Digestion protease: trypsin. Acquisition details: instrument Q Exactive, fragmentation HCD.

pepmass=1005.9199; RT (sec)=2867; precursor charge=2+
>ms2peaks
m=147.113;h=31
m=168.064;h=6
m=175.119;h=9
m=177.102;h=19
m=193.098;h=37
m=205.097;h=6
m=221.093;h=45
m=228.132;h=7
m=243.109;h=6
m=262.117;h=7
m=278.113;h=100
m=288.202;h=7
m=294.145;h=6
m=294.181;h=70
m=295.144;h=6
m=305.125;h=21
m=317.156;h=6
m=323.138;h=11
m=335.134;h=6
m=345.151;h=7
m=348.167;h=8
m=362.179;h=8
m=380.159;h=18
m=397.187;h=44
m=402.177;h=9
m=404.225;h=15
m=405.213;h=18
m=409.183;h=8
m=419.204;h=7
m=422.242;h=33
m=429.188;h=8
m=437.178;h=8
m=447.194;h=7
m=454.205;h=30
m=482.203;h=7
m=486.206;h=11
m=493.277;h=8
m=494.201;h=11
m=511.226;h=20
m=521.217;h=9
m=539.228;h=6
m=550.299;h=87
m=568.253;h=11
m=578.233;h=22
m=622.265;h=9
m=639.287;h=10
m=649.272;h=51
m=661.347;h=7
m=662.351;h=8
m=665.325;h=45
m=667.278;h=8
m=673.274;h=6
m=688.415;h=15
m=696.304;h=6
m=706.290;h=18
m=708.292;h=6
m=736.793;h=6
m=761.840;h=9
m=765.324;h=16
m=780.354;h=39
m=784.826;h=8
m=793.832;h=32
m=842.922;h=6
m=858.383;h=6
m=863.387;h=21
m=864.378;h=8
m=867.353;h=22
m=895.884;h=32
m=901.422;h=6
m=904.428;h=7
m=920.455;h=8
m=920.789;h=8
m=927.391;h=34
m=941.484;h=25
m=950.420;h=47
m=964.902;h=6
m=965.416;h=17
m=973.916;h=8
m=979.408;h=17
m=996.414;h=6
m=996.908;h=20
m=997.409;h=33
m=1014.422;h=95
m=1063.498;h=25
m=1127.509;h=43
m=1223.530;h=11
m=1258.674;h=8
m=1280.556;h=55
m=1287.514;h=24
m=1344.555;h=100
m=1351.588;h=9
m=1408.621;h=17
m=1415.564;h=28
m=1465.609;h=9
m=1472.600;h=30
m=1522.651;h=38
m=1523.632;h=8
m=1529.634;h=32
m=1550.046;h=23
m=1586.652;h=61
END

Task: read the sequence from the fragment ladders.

Taking the precursor at m/z 1005.9199 with its charge of 2+, we get a neutral mass of 2009.825 Da.

The y ladder begins at 19.018 (water plus a proton) and is read from the C-terminus:
y1 147.113: +128.095 = K
y2 294.181: +147.068 = F
y3 422.242: +128.061 = Q
y4 493.277: +71.035 = A
y5 550.299: +57.022 = G
y6 665.325: +115.026 = D
y7 780.354: +115.029 = D
y8 927.391: +147.037 = M(+15.99)
y9 1014.422: +87.031 = S
y10 1127.509: +113.087 = L/I
y12 1344.555: +217.046 = a gap that could be C(+57.02) + G
y? 1472.600: +128.045 = a gap that could be Q, or A + G
y? 1529.634: +57.034 = G
y? 1586.652: +57.018 = G
Difference between MH+ and the last y ion: 424.18 = a gap, not read here

b series read N-terminus first; origin at a proton (1.007):
b2 221.093: +220.086 = a gap that could be G + Y
b3 278.113: +57.020 = G
b5 482.203: +204.090 = a gap that could be F + G
b6 539.228: +57.025 = G
b? 667.278: +128.050 = a gap that could be Q, or A + G
b? 997.409: +330.131 = a gap, not read here

Joining the ladders at b 278.113 and y 1586.652: 147.07 = F

What the steps support is (220.086 Da)GFGG(128.050 Da)(217.046 Da)LSM[Oxidation]DDGAQFK; they leave the rest open. Read L as L or I.

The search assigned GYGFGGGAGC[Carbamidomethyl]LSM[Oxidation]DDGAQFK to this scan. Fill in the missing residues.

220.086 Da is GY, whose residues add up to 220.085.
128.050 Da is GA, whose residues add up to 128.059.
217.046 Da is GC[Carbamidomethyl], whose residues add up to 217.052.
Calculated mass 2009.825 Da; observed 2009.825 Da.

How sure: 99%
Ions assigned:
147.113 y1
177.102 internal GF-28
193.098 a2
205.097 internal GF
221.093 b2
243.109 internal GGGA
262.117 internal GFG
278.113 b3
294.181 y2
405.213 y3-17
422.242 y3
454.205 a5
482.203 b5
493.277 y4
511.226 a6
521.217 b6-18
539.228 b6
550.299 y5
578.233 b7-18
639.287 a8
649.272 b8-18
665.325 y6
667.278 b8
706.290 b9-18
708.292 y13(2+)
765.324 y15(2+)
780.354 y7
784.826 y16-18(2+)
793.832 y16(2+)
863.387 y8-64
867.353 y17(2+)
895.884 y18(2+)
927.391 y8
950.420 y9-64
973.916 p-64(2+)
979.408 b11-18
996.414 y9-18
996.908 p-18(2+)
997.409 b11
1014.422 y9
1063.498 y10-64
1127.509 y10
1223.530 y11-64
1280.556 y12-64
1287.514 y11
1344.555 y12
1351.588 y13-64
1408.621 y14-64
1472.600 y14
1522.651 y16-64
1529.634 y15
1586.652 y16